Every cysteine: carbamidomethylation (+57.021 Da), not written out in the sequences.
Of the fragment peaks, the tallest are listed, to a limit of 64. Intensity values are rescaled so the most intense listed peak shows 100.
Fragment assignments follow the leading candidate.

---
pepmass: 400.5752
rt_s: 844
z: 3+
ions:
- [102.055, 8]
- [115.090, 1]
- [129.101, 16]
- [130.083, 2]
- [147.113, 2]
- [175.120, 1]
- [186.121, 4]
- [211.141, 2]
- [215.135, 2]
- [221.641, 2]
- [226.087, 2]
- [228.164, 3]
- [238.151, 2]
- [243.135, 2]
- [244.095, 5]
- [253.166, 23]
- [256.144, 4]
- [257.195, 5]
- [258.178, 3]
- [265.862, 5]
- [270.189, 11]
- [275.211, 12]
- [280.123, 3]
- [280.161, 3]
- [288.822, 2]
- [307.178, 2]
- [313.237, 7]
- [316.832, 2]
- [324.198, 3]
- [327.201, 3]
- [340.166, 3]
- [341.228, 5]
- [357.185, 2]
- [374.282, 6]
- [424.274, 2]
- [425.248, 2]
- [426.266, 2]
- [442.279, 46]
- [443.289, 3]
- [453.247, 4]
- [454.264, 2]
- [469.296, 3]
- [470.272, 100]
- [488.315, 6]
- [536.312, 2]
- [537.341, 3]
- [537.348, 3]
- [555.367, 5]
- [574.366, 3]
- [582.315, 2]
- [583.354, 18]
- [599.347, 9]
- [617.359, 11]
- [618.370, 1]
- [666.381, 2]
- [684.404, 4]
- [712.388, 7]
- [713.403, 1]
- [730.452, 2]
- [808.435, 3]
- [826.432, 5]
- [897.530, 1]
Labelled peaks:
y1 +K: 147.113
y2 +K: 275.211
y3 +V: 374.282
y4 +N: 488.315
y5 +E: 617.359
y6 +I: 730.452
b2 +LR: 270.189
b3 +A: 341.228
b4 +E: 470.272
b5 +I: 583.354
b6 +E: 712.388
b7 +N: 826.432
y1-H2O: 129.101
y2-H2O: 257.195
y2-NH3: 258.178
y5-H2O: 599.347
b2-NH3: 253.166
b3-NH3: 324.198
b4-NH3: 453.247
b7-H2O: 808.435
a3: 313.237
a4: 442.279
a6: 684.404
internal EI: 243.135
internal RAE: 357.185
imm(E): 102.055
Candidates, best first: {"LRAEIENVKK": "very high"}
PTMs: none; Elemental formula: C52H94N16O16; Calculated mass: 1198.7034 Da; Error: +0.3 ppm; Intensity explained: 78%; Cleavages seen: 8 of 9; Protein match: Keratin 5 (KRT5, G1SPP3); Organism: Oryctolagus cuniculus; Residues whose order the peaks leave open: L1-R2

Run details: Source species: Oryctolagus cuniculus cuniculus. The study asks whether 18 generations of selection for daily growth in a paternal rabbit line changed seminal traits, seminal plasma and sperm proteome, and fertility, comparing two groups re-derived from vitrified embryos. This dataset is the spectral library for spermatozoon membrane proteins, built from a pool of all membrane samples. Proteins were cut into peptides with trypsin. Instrument = TripleTOF 5600.